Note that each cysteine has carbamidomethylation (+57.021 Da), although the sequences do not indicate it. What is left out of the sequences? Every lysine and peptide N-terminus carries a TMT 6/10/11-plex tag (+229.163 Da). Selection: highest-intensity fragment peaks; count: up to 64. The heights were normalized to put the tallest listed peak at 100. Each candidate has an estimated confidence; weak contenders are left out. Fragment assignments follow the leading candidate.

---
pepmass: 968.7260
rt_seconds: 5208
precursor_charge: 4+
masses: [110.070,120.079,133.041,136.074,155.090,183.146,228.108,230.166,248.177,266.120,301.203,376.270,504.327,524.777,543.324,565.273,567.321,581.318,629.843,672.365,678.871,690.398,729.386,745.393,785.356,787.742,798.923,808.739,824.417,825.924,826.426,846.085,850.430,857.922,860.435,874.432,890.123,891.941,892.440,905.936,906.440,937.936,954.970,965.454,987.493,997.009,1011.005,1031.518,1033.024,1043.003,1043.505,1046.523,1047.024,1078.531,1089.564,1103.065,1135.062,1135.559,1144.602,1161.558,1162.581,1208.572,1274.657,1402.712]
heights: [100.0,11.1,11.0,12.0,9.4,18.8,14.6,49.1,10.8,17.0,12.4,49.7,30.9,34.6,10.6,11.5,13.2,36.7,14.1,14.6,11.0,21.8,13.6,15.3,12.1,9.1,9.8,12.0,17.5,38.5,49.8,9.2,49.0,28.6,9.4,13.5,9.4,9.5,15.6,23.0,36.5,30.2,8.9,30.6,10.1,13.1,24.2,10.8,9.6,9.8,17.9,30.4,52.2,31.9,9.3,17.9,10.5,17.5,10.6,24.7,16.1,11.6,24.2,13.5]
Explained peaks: 376.270 y1 +K | 504.327 y2 +Q | 690.398 y3 +W | 850.430 y4 +C | 965.454 y5 +D | 301.203 b1 +A | 543.324 b3 +IE | 672.365 b4 +E | 729.386 b5 +G | 892.440 b6 +Y | 524.777 b7++ +R | 581.318 b8++ +L | 629.843 b9++ +P | 857.922 b13++ | 937.936 b14++ +C | 1043.003 b16++ +PI | 1078.531 b17++ +A | 1135.062 b18++ +L | 1274.657 y8-CH4SO | 1402.712 y9-CH4SO | 874.432 b6-H2O | 1031.518 b7-NH3 | 1144.602 b8-NH3 | 266.120 HQ internal | 110.070 immonium H | 133.041 immonium C(cam) | 136.074 immonium Y | 230.166 cleaved tag | 1043.505 b16++ isotope | 1135.559 b18++ isotope
Candidates, best first:
- AIEEGYRLPPPM(ox)DCPIALHQLM(ox)LDCWQK 99%
Elemental formula: C166[13C]8H273N41[15N]2O48S4 | Calculated monoisotopic mass: 3870.9335 Da | Protein: Ephrin type-A receptor 4 (Epha4, Q03137) | Measured neutral mass: 3870.875 Da | Order taken from the database: I2-E3, P10-D13, P15-I16, H19-L23

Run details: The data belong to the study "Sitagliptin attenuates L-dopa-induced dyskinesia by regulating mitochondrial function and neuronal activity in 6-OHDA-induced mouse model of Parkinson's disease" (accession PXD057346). Organism: Mus musculus. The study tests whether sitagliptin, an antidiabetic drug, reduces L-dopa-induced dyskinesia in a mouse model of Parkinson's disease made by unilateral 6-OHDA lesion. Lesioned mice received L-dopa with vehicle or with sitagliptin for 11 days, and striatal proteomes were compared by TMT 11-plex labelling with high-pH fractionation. Sample conditions: run type: fraction series; material: striatum; mixed conditions: vehicle + L-dopa and sitagliptin + L-dopa; fraction: fraction 11. Digestion of the proteins employed trypsin. Instrument and fragmentation method: Orbitrap Exploris 240, HCD.